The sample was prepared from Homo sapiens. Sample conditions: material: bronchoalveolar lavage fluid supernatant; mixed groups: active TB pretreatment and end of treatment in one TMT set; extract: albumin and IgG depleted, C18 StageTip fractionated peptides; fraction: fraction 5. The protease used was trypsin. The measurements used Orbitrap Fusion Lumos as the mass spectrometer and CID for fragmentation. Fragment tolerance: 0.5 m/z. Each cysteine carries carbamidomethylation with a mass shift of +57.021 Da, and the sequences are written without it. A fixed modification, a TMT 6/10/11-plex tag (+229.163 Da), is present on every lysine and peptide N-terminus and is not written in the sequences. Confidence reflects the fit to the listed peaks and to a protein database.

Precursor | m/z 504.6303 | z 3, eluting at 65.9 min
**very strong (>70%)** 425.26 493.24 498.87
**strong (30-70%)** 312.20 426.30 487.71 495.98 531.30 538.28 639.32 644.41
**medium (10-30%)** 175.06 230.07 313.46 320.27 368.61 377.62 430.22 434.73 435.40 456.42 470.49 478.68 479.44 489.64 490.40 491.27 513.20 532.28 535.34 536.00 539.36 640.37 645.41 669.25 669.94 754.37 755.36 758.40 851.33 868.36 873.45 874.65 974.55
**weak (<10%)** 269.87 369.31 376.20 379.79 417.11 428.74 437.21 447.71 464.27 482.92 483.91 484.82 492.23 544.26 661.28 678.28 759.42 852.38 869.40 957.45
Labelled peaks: 175.06 (y1 +R), 312.20 (y2 +H), 425.26 (y3 +L), 538.28 (y4 +L), 269.87 (y4^2), 639.32 (y5 +T), 320.27 (y5^2), 754.37 (y6 +D), 377.62 (y6^2), 868.36 (y7 +N), 434.73 (y7^2), 430.22 (b2 +SL), 531.30 (b3 +T), 644.41 (b4 +L), 758.40 (b5 +N), 379.79 (b5^2), 873.45 (b6 +D), 437.21 (b6^2), 974.55 (b7 +T), 487.71 (b7^2), 544.26 (b8^2 +L), 669.25 (b10^2 +LH), 535.34 (b8-18^2), 498.87 (parent-18^3), 426.30 (y3 13C), 532.28 (b3 13C), 539.36 (y4 13C), 640.37 (y5 13C), 645.41 (b4 13C), 755.36 (y6 13C), 869.40 (y7 13C)
Candidates, best first:
1. SLTLNDTLLHR (prob. 99%)
Molecular formula: C63[13C]4H115N18[15N]O20
Monoisotopic mass: 1510.8670 Da
Precursor error: +1.3 ppm
Bond coverage: 9 of 10
Precursor neutral mass: 1510.869 Da
Peptide ends: one end was not made by the enzyme